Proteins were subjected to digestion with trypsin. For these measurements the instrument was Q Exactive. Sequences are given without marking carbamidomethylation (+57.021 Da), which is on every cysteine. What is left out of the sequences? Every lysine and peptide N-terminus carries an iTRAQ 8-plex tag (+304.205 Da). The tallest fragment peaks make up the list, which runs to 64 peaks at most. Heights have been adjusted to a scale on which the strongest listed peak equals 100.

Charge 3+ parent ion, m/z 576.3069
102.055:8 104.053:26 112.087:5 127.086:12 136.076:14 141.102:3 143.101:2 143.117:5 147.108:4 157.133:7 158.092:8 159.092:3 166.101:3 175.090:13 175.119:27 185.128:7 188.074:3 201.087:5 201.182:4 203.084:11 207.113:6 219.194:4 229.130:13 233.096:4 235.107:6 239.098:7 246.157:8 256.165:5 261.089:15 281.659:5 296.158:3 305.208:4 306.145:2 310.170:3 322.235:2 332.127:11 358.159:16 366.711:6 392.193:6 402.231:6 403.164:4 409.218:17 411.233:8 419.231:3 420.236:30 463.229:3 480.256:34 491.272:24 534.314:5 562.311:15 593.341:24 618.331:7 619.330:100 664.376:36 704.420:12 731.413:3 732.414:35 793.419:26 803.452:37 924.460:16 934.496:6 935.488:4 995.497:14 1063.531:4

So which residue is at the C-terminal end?
That is arginine (R).

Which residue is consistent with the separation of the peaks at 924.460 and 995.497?
The gap equals 71.037 and corresponds to alanine (A), which has a residue mass of 71.037.

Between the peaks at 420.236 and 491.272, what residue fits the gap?
The distance between the peaks is 71.036, which fits the residue mass of alanine (A), 71.037.

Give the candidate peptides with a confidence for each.
DAAGIAM[+15.9949]EAIAFAR
Estimated confidence: 0.99

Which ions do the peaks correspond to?
619.33 = b4 | 803.45 = b6 | 732.41 = b5 | 420.24 = b1 | 175.12 = y1 | 104.05 = immonium M | 491.27 = b2 | 924.46 = y8 | 562.31 = b3 | 995.50 = y9 | 229.13 = y2-NH3 | 704.42 = a5 | 102.06 = immonium E | 246.16 = y2 | 158.09 = y1-NH3 | 185.13 = int IA | 157.13 = int IA-CO | 534.31 = a3 | 201.09 = int EA | 112.09 = immonium R-NH3 | 256.17 = int AIA | 305.21 = cleaved tag

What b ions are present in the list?
b1, b2, b3, b4, b5 and b6.